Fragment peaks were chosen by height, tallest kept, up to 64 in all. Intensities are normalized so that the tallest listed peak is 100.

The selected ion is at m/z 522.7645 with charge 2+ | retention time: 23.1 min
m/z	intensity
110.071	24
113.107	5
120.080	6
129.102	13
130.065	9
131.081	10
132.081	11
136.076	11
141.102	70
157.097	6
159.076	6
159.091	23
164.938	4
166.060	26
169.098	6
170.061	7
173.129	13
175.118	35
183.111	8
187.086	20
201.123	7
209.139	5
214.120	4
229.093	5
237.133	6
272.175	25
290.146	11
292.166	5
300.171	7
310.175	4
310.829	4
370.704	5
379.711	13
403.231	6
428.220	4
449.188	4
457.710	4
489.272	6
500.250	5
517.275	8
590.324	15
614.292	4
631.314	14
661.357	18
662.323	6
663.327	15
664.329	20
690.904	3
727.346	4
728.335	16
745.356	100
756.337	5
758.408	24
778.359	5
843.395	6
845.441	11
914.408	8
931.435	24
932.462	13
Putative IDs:
1. LWNNNIDR, near certain, 99%
Chemical formula: C45H69N15O14 | Calculated mass: 1043.5148 Da | Matched intensity: 39% | Backbone bonds with an ion: 7 of 7 | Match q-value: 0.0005
Explained peaks: {"immonium W": 159.091, "y1": 175.118, "a2": 272.175, "y2": 290.146, "b2": 300.171, "y3": 403.231, "y7-NH3²⁺": 457.710, "y4-NH3": 500.250, "y4": 517.275, "y5-NH3": 614.292, "y5": 631.314, "y6-H2O": 727.346, "y6-NH3": 728.335, "y6": 745.356, "y7-NH3": 914.408, "y7": 931.435}

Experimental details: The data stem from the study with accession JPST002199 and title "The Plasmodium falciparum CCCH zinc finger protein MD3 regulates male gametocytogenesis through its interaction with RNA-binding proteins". Sample details: organism: Plasmodium falciparum. Digested with trypsin. Fragmentation mode: HCD.